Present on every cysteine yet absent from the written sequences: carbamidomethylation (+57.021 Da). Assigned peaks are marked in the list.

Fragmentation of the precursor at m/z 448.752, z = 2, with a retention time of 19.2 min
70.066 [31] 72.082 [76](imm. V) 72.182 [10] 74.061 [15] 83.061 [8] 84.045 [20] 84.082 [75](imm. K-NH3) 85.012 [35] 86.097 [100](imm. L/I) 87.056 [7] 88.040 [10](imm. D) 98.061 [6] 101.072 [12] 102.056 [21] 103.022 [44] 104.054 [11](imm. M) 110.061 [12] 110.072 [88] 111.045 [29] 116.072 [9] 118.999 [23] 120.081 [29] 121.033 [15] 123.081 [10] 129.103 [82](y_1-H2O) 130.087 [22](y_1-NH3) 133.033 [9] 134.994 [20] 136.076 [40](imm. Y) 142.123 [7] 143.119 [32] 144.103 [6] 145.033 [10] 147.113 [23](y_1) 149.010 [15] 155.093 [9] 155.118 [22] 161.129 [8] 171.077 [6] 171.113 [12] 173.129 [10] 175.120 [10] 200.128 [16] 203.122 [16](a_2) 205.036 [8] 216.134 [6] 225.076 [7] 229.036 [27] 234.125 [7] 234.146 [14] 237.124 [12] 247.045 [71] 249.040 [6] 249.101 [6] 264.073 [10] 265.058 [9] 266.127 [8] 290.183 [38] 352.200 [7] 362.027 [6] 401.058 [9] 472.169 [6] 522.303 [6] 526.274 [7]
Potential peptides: {"VMLDYKK": 0.60}

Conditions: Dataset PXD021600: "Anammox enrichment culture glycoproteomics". The study covers Candidatus Kuenenia stuttgartensis and Candidatus Brocadia sapporoensis. Conditions of this sample: material: enrichment culture biomass. The digestion used trypsin. Measured on Q Exactive (HCD).